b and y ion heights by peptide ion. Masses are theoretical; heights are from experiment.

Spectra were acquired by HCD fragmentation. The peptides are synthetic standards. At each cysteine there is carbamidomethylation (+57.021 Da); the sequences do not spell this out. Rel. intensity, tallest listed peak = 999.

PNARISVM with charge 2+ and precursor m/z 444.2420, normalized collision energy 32
150.058 / 539 <y1> | 212.103 / 110 <b2> | 220.124 / 30 <b4++> |
249.127 / 60 <y2> | 276.666 / 30 <b5++> | 283.140 / 30 <b3> |
320.182 / 270 <b6++> | 369.716 / 30 <b7++> | 439.241 / 100 <b4> |
552.325 / 40 <b5> | 605.344 / 70 <y5> | 639.357 / 460 <b6> |
676.381 / 350 <y6> | 738.426 / 200 <b7> | 790.424 / 999 <y7>

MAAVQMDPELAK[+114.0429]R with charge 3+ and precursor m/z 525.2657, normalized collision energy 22
175.119 / 50 <y1> | 203.085 / 240 <b2> | 244.651 / 10 <y3++> |
274.122 / 180 <b3> | 301.193 / 70 <y4++> | 373.190 / 150 <b4> |
414.240 / 999 <y6++> | 417.257 / 90 <y2> | 471.754 / 100 <y7++> |
488.294 / 310 <y3> | 501.249 / 210 <b5> | 537.274 / 100 <y8++> |
601.303 / 150 <y9++> | 632.289 / 60 <b6> | 650.838 / 200 <y10++> |
686.356 / 500 <y11++> | 721.875 / 370 <y12++> | 730.421 / 100 <y5> |
747.316 / 310 <b7> | 827.473 / 460 <y6> | 942.500 / 110 <y7> |
973.412 / 160 <b9> | 1073.541 / 90 <y8> | 1086.496 / 20 <b10>

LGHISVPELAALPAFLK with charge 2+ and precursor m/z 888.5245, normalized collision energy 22
308.172 / 150 <b3> | 421.256 / 220 <b4> | 508.288 / 80 <b5> |
575.355 / 140 <y5> | 607.356 / 639 <b6> | 688.439 / 20 <y6> |
758.930 / 10 <b15++> | 759.476 / 30 <y7> | 803.472 / 230 <y15++> |
815.472 / 10 <b16++> | 830.513 / 30 <y8> | 831.983 / 20 <y16++> |
833.452 / 20 <b8> | 943.598 / 20 <y9> | 946.536 / 30 <b9> |
1017.573 / 20 <b10> | 1088.610 / 30 <b11> | 1169.693 / 999 <y11> |
1201.694 / 90 <b12> | 1268.761 / 80 <y12> | 1355.793 / 290 <y13> |
1369.784 / 10 <b14> | 1468.877 / 60 <y14>

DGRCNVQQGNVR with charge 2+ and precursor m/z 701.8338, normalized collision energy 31
175.119 / 100 <y1> | 274.187 / 20 <y2> | 329.157 / 40 <b3> |
445.252 / 40 <y4> | 489.187 / 10 <b4> | 573.310 / 30 <y5> |
603.230 / 30 <b5> | 644.320 / 999 <y11++> | 800.437 / 30 <y7> |
830.357 / 30 <b7> | 914.480 / 40 <y8> | 958.416 / 30 <b8> |
1074.511 / 50 <y9> | 1129.480 / 20 <b10> | 1228.549 / 40 <b11>

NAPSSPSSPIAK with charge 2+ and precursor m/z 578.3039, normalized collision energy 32
147.113 / 60 <y1> | 186.087 / 200 <b2> | 218.150 / 100 <y2> |
283.140 / 100 <b3> | 350.205 / 100 <y7++> | 393.721 / 70 <y8++> |
428.287 / 240 <y4> | 457.204 / 10 <b5> | 485.764 / 999 <y10++> |
515.319 / 70 <y5> | 521.282 / 30 <y11++> | 602.351 / 90 <y6> |
699.404 / 839 <y7> | 786.436 / 539 <y8> | 873.468 / 549 <y9> |
970.520 / 669 <y10>

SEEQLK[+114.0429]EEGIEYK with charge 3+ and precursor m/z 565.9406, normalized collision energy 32
147.113 / 260 <y1> | 217.082 / 849 <b2> | 310.176 / 869 <y2> |
346.124 / 180 <b3> | 439.219 / 440 <y3> | 474.183 / 270 <b4> |
552.303 / 120 <y4> | 555.277 / 340 <y8++> | 587.267 / 240 <b5> |
609.324 / 839 <y5> | 611.819 / 220 <y9++> | 738.367 / 689 <y6> |
740.370 / 110 <y11++> | 829.405 / 40 <b6> | 867.409 / 999 <y7> |
958.448 / 50 <b7> | 1109.547 / 260 <y8> | 1144.512 / 30 <b9> |
1222.631 / 150 <y9>

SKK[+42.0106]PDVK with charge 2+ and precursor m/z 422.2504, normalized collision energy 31
147.113 / 539 <y1> | 216.134 / 180 <b2> | 242.150 / 10 <b4++> |
246.181 / 999 <y2> | 299.663 / 30 <b5++> | 361.208 / 70 <y3> |
378.734 / 60 <y6++> | 386.240 / 619 <b3> | 458.261 / 420 <y4> |
598.320 / 280 <b5> | 628.366 / 529 <y5> | 697.388 / 50 <b6>